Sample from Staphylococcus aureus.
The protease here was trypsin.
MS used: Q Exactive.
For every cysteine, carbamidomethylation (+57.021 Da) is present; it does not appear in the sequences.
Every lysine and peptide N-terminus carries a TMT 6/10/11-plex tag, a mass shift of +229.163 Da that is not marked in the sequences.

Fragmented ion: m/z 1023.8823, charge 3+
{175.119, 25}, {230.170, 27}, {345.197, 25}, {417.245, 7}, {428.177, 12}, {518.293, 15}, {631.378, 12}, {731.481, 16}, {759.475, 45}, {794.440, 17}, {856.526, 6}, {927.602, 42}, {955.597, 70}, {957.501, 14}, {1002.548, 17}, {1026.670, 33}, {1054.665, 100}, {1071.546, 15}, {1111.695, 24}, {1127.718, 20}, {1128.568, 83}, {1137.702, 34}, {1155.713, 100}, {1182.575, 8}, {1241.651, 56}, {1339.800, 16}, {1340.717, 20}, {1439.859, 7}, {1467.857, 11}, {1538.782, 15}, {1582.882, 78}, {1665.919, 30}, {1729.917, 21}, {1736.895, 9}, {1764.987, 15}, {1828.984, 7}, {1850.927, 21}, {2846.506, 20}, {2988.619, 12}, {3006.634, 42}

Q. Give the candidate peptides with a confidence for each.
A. {"DGKPVVTPSQDM(ox)VLGNYYLTLER": "99%"}

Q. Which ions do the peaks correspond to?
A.
y1: 175.119
intact tag: 230.170
b1: 345.197
y3: 417.245
int(PSQD): 428.177
y4: 518.293
y5: 631.378
a3: 731.481
b3: 759.475
y6: 794.440
b4: 856.526
a5: 927.602
b5: 955.597
y7: 957.501
precursor-CH4SO+++: 1002.548
a6: 1026.670
b6: 1054.665
y8: 1071.546
a7: 1127.718
y9: 1128.568
b7-H2O: 1137.702
b7: 1155.713
y10: 1241.651
b9: 1339.800
y11: 1340.717
a10: 1439.859
b10: 1467.857
y13-CH4SO: 1538.782
b11: 1582.882
b12-CH4SO: 1665.919
b12: 1729.917
b13-CH4SO: 1764.987
b13: 1828.984
y16-CH4SO: 1850.927

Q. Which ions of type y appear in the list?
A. y1, y3, y4, y5, y6, y7, y8, y9, y10 and y11.

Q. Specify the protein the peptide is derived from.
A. DNA-directed RNA polymerase subunit beta' (rpoC, P0C1T4), residues 484 to 506; number of other genes with the same peptide: 2.